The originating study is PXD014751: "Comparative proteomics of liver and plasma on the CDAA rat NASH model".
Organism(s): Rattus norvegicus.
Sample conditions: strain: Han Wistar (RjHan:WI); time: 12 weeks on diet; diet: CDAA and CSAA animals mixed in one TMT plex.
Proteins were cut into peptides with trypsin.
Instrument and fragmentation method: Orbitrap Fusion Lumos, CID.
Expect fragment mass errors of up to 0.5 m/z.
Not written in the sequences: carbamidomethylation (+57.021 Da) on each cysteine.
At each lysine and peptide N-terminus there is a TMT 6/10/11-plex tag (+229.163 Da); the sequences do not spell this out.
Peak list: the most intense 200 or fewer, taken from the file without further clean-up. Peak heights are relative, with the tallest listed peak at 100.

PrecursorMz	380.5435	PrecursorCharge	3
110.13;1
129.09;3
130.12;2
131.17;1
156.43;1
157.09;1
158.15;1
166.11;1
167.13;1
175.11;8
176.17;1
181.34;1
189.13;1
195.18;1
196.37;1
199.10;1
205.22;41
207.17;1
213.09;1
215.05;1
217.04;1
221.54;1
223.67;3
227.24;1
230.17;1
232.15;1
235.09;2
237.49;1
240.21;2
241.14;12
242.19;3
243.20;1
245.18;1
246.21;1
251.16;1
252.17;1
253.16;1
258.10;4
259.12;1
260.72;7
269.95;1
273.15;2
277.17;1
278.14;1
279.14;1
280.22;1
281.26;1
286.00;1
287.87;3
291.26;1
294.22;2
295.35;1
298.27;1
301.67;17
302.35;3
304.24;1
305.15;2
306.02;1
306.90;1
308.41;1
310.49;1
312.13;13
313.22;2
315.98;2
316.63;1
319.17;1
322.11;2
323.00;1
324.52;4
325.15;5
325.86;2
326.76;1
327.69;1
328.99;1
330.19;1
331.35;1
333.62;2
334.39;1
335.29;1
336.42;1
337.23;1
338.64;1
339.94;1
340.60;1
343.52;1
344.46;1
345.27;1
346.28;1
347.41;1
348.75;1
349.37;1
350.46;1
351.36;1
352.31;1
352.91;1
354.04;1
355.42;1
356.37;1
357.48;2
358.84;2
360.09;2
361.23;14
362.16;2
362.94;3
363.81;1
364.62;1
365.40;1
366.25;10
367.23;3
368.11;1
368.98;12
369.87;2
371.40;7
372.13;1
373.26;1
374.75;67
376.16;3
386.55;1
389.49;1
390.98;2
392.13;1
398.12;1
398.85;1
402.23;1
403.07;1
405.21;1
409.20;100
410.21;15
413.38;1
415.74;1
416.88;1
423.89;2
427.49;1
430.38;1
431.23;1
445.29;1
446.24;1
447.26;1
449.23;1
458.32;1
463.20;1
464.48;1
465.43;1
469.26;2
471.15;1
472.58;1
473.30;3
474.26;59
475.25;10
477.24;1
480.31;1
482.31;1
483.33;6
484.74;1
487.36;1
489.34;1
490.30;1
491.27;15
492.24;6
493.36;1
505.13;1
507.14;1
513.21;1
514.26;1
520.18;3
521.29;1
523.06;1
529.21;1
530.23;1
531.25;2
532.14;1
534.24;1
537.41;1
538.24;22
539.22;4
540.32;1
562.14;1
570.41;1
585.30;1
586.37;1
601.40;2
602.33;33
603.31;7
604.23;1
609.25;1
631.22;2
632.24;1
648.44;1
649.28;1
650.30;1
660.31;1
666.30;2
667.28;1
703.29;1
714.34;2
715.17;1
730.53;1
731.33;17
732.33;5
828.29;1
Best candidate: MIQEPHR (99%)
Mods: only the fixed ones; Formula: C46[13C]4H83N14[15N]O13S; Calculated monoisotopic mass: 1138.6120 Da; Precursor mass error: -2.9 ppm; Intensity explained: 67%; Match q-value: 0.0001; Protein: Adenosine kinase (Adk, Q64640); Protein's organism: Rattus norvegicus; Peptide ends: one end was not made by the enzyme
Assigned peaks:
175.11	y1
205.22	y3^2
301.67	b3^2
312.13	y2
333.62	y5^2
361.23	b1
362.16	b1 13C
366.25	b4^2
374.75	parent-H2O^3
409.20	y3
410.21	y3 13C
474.26	b2
475.25	b2 13C
483.33	b6^2
538.24	y4
539.22	y4 13C
602.33	b3
603.31	b3 13C
731.33	b4
732.33	b4 13C